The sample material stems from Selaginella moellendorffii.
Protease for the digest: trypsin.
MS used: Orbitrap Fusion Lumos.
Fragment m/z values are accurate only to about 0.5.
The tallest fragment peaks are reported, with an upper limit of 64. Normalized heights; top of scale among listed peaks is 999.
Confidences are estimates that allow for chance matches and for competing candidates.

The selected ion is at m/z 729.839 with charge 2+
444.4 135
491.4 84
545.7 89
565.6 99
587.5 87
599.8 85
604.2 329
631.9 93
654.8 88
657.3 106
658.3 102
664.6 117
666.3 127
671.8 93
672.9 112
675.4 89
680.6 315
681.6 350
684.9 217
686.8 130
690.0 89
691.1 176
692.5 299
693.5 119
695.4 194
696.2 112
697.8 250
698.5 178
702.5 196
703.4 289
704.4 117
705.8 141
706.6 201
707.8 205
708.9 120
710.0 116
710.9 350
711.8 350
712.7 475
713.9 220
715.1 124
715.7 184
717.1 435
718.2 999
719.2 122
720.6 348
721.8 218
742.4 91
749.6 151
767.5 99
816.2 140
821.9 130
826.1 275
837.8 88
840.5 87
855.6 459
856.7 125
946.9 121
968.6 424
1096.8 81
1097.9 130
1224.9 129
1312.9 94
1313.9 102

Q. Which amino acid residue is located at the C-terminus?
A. Lysine, symbol K.

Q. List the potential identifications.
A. SM[+15.9949]QQLYNM[+15.9949]QGVK
ID confidence: 0.99
Lower-ranked matches: none close

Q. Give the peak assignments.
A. b4 (491.4), b5-NH3 (587.5), b5 (604.2), y6-NH3 (675.4), y6 (692.5), y6 13C (693.5), p-H2O++ (720.6), b6 (767.5), y7 (855.6), y7 13C (856.7), y8 (968.6), y9 (1096.8), y10 (1224.9)

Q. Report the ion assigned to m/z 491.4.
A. The ion b4 gives the peak at m/z 491.4; it corresponds to the first 4 residues (SMQQ), charge 1+.

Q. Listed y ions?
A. y6, y7, y8, y9 and y10.